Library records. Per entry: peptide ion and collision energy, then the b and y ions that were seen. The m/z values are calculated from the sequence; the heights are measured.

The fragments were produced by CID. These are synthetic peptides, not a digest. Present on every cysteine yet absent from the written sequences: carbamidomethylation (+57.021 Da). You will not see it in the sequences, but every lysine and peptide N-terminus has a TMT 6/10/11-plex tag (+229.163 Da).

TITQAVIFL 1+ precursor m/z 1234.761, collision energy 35
444.30=4.0 "b2+"
545.35=5.0 "b3+"
562.36=2.0 "y5+"
673.41=20.0 "b4+"
744.45=50.0 "b5+"
843.51=92.0 "b6+"
956.60=100.0 "b7+"
1103.67=65.0 "b8+"

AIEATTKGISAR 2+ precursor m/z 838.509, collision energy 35
301.21=11.0 "b1+"
333.19=2.0 "y3+"
414.29=12.0 "b2+"
430.78=2.0 "y6++"
481.30=1.0 "y7++"
503.29=4.0 "y5+"
531.83=1.0 "y8++"
543.33=29.0 "b3+"
567.35=14.0 "y9++"
587.37=4.0 "b7++"
614.37=11.0 "b4+"
615.88=10.0 "b8++"
631.87=1.0 "y10++"
672.42=15.0 "b9++"
688.41=14.0 "y11++"
715.42=11.0 "b5+"
715.93=6.0 "b10++"
751.45=14.0 "b11++"
816.47=100.0 "b6+"
860.55=7.0 "y6+"
961.60=9.0 "y7+"
1062.65=16.0 "y8+"
1133.68=21.0 "y9+"
1173.72=5.0 "b7+"
1230.75=3.0 "b8+"
1262.73=17.0 "y10+"
1343.83=7.0 "b9+"
1375.81=15.0 "y11+"
1430.86=3.0 "b10+"
1501.90=12.0 "b11+"

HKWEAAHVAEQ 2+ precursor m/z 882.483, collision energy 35
367.23=2.0 "b1+"
446.22=2.0 "y4+"
555.83=6.0 "b5++"
583.28=5.0 "y5+"
591.35=19.0 "b6++"
654.32=3.0 "y6+"
659.87=99.0 "b7++"
699.37=1.0 "y10++"
709.41=69.0 "b8++"
724.49=5.0 "b2+"
725.36=6.0 "y7+"
744.93=53.0 "b9++"
809.45=100.0 "b10++"
910.57=4.0 "b3+"
1039.61=14.0 "b4+"
1040.48=5.0 "y9+"
1110.65=9.0 "b5+"
1181.68=15.0 "b6+"
1318.74=4.0 "b7+"
1397.74=1.0 "y10+"
1417.81=1.0 "b8+"

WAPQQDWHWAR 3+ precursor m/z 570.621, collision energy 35
175.12=6.0 "y1+"
246.16=12.0 "y2+"
285.15=22.0 "y4++"
378.19=62.0 "y5++"
416.25=12.0 "b1+"
432.24=68.0 "y3+"
435.70=12.0 "y6++"
487.29=100.0 "b2+"
499.73=5.0 "y7++"
584.34=3.0 "b3+"
612.29=18.0 "y9++"
639.81=27.0 "b8++"
647.81=8.0 "y10++"
712.40=31.0 "b4+"
732.85=18.0 "b9++"
755.37=27.0 "y5+"
768.37=23.0 "b10++"
840.46=6.0 "b5+"
870.40=29.0 "y6+"
955.48=43.0 "b6+"
998.46=16.0 "y7+"
1126.52=2.0 "y8+"
1141.56=11.0 "b7+"